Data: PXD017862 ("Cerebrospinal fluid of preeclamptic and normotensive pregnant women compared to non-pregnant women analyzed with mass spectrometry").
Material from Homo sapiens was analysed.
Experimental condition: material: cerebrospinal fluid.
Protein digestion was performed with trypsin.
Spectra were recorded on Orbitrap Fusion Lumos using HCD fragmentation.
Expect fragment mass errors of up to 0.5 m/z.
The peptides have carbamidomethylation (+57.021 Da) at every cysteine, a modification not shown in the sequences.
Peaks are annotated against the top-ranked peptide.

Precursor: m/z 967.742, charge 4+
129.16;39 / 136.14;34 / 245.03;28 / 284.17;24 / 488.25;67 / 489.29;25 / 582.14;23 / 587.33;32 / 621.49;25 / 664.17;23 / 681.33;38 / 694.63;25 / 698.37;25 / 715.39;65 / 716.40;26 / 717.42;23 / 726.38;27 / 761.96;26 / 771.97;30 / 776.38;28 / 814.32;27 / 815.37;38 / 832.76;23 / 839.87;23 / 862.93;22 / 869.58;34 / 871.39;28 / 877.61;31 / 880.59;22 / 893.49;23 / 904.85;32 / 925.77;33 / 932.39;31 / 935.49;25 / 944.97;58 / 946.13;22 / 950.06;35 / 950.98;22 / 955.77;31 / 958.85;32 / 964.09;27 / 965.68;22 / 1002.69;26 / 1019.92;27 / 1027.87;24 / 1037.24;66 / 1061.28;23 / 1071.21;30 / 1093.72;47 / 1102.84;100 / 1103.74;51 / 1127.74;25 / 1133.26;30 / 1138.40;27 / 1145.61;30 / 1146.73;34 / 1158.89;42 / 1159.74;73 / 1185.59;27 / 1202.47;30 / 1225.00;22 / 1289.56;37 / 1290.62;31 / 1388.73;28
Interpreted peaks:
ion	m/z
y4	488.25
y5	587.33
y6	715.39
y7	814.32
y10	1145.61
y11	1202.47
y12	1289.56
y16^2+	880.59
y17^2+	944.97
y19^2+	1037.24
y20^2+	1102.84
y21^2+	1158.89
b6	681.33
b12	1388.73
b13^2+	776.38
b31^3+	1146.73
y6-NH3	698.37
y11-NH3	1185.59
b30^3+ or b10-NH3	1127.74
immonium Y	136.14
y4 isotope	489.29
y6 isotope	716.40
y12 isotope	1290.62
Interpretation: LVKVQLSNDFDEYIMAIEQTIKSGSDEVQVGQQR (0.90)
Chemical formula: C167H271N45O58S | Intensity explained: 43% | Cleavages seen: 15 of 33 | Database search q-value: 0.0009 | Protein match: Complement C3 (C3, P01024) | Residues: 1549-1582 | Organism: Homo sapiens | Measured neutral mass: 3866.939 Da | Residues whose order the peaks leave open: L1-L6, S7-E12, A16-I17, Q19-K22, S25-E27, Q32-R34